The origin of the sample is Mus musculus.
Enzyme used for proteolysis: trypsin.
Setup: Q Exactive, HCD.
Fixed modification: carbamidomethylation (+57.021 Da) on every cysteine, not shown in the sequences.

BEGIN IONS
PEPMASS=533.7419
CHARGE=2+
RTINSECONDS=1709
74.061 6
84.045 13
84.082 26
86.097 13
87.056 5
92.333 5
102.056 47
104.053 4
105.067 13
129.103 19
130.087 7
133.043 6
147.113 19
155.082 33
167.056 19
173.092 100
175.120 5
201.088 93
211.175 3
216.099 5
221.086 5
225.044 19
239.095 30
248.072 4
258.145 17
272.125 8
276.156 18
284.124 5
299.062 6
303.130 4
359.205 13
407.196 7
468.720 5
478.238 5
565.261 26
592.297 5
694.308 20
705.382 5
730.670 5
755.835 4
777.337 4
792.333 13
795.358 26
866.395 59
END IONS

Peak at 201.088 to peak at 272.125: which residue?
The observed gap, 71.037, agrees with the residue mass of alanine (A), 71.037.

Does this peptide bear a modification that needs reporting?
None to report.

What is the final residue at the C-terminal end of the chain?
Lysine, written K.

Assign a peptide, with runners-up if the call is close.
AEATESAMEK
Assignment confidence: 99%

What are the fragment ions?
74.061 [imm T] | 84.045 [imm E-H2O] | 84.082 [imm K-NH3] | 102.056 [imm E] | 104.053 [imm M] | 129.103 [y1-H2O] | 130.087 [y1-NH3] | 147.113 [y1] | 173.092 [a2] | 201.088 [b2] | 258.145 [y2-H2O] | 272.125 [b3] | 276.156 [y2] | 407.196 [y3] | 478.238 [y4] | 565.261 [y5] | 694.308 [y6] | 777.337 [y7-H2O] | 795.358 [y7] | 866.395 [y8]

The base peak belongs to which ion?
Peak at m/z 173.092, assigned a2: the first 2 residues (AE), charge 1+, minus CO.